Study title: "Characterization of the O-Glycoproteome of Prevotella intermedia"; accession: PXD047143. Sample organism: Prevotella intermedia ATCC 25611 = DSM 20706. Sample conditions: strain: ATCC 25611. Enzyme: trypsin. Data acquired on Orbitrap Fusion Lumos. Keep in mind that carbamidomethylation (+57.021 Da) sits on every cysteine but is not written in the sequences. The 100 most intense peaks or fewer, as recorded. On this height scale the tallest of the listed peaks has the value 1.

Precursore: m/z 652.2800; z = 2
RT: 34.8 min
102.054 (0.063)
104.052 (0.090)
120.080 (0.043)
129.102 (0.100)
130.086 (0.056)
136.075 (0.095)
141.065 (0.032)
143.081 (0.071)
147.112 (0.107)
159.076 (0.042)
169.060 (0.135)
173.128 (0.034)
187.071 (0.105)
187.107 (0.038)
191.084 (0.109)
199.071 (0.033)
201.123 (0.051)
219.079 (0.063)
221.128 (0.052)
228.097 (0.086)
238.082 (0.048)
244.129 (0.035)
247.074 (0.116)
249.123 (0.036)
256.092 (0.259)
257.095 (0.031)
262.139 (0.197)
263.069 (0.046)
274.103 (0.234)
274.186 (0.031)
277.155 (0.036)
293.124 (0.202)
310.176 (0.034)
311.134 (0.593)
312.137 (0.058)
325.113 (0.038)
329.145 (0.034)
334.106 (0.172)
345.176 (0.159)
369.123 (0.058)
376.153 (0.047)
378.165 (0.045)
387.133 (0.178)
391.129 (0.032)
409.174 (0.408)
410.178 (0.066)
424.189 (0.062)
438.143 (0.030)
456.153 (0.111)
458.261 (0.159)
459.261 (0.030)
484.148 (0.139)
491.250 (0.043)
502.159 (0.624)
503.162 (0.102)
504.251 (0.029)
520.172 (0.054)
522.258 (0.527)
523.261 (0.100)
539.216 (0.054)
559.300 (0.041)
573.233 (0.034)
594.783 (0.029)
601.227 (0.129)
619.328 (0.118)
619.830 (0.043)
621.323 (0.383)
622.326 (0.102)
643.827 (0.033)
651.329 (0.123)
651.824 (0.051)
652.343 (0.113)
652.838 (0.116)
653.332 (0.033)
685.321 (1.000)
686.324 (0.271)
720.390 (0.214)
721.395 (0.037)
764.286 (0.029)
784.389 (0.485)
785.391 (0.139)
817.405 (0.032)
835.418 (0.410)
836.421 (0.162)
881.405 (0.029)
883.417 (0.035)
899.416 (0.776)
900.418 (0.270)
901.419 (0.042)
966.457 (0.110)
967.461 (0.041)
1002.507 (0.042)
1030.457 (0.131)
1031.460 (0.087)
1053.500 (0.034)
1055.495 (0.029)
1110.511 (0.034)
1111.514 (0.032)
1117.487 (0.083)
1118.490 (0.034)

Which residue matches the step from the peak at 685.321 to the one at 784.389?
gap=99.068; residue=valine (V); residue mass=99.068

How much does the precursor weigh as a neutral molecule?
That works out to 1302.545 Da: (m/z − 1.00728) × 2.

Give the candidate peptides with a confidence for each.
EGSMDVYLM[Oxidation]DK
Posterior probability: 0.99

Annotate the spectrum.
685.321 -> y5, 899.416 -> y7, 502.159 -> b5-H2O, 522.258 -> y4, 784.389 -> y6, 835.418 -> y7-CH4SO, 409.174 -> y3, 621.323 -> y5-CH4SO, 686.324 -> y5+i, 900.418 -> y7+i, 256.092 -> b3-H2O, 274.103 -> b3, 720.390 -> y6-CH4SO, 262.139 -> y2, 387.133 -> b4-H2O, 334.106 -> int SMD, 836.421 -> y7-CH4SO+i, 458.261 -> y4-CH4SO, 345.176 -> y3-CH4SO, 785.391 -> y6+i, 169.060 -> b2-H2O, 1030.457 -> y8, 601.227 -> b6-H2O, 247.074 -> int MD, 966.457 -> y8-CH4SO, 191.084 -> int SM-CO, 147.112 -> y1, 187.071 -> b2, 622.326 -> y5-CH4SO+i, 503.162 -> b5-H2O+i, 129.102 -> y1-H2O, 523.261 -> int VYLM[Oxidation], 136.075 -> immonium Y, 104.052 -> immonium M, 1031.460 -> y8+i, 1117.487 -> y9, 410.178 -> y3+i, 102.054 -> a1, 219.079 -> int SM, 424.189 -> int YLM[Oxidation], 130.086 -> y1-NH3, 539.216 -> int YLM[Oxidation]D, 520.172 -> b5, 376.153 -> int LM[Oxidation]D, 263.069 -> int M[Oxidation]D, 378.165 -> int DVY, 491.250 -> int DVYL, 159.076 -> a2, 901.419 -> y7+2i, 967.461 -> y8-CH4SO+i, 721.395 -> y6-CH4SO+i, 277.155 -> int YL, 244.129 -> y2-H2O, 1118.490 -> y9+i, 1110.511 -> y10-CH4SO, 1111.514 -> y10-CH4SO+i, 391.129 -> int GSMD, 257.095 -> b3-H2O+i, 459.261 -> y4-CH4SO+i, 881.405 -> y7-H2O, 764.286 -> b7-H2O, 504.251 -> y4-H2O